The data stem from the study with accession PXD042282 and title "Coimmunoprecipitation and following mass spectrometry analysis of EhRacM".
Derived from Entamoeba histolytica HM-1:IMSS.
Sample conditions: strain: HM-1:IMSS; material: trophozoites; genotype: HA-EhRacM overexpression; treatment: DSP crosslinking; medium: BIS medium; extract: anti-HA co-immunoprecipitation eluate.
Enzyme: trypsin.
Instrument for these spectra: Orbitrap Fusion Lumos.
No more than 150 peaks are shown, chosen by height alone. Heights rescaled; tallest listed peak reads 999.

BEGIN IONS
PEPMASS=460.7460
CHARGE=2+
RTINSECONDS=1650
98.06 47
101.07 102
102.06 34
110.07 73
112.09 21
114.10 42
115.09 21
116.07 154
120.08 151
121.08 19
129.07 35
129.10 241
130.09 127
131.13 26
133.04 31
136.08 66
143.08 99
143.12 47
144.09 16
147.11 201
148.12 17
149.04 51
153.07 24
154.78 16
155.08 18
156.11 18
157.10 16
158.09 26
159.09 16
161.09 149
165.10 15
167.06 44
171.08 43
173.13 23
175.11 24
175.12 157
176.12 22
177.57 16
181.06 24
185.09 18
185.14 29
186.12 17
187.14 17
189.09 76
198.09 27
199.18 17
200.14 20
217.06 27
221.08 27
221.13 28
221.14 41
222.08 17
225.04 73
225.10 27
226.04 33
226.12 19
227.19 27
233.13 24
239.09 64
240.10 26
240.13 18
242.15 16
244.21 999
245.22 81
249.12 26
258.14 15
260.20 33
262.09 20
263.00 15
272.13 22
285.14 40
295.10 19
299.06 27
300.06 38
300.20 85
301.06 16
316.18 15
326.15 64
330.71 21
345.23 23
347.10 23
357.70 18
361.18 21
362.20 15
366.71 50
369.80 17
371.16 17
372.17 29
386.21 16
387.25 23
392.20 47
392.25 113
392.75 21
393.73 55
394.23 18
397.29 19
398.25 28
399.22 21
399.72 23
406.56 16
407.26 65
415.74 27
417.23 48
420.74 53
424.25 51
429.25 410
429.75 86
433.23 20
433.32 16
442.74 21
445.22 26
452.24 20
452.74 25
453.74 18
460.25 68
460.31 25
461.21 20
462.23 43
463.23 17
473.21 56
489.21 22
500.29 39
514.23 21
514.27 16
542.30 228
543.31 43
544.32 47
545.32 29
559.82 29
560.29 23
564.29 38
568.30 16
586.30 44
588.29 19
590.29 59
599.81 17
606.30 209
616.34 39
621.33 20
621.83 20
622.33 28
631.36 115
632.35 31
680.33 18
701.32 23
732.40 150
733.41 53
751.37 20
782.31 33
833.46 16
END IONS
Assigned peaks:
147.11  y1+
260.20  y2+
407.26  y3+
544.32  y4+
631.36  y5+
316.18  y5++
732.40  y6+
366.71  y6++
417.23  y7++
189.09  b2+
514.23  b5+
129.10  y1-H2O+
130.09  y1-NH3+
357.70  y6-H2O++
171.08  b2-H2O+
272.13  b3-H2O+
161.09  a2+
326.15  int. TSH
372.17  int. SHF
473.21  int. TSHF
110.07  immonium H
120.08  immonium F
121.08  immonium F isotope
148.12  y1+ isotope
545.32  y4+ isotope
632.35  y5+ isotope
733.41  y6+ isotope
Rank 1: STTSHFLK
Confidence: 99%
Next best: none
Mods: none
Calculated monoisotopic mass: 919.4763 Da
Error: +1.2 ppm
Bonds covered: 7 of 7
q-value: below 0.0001
Taxon: Entamoeba histolytica
Order taken from the database: none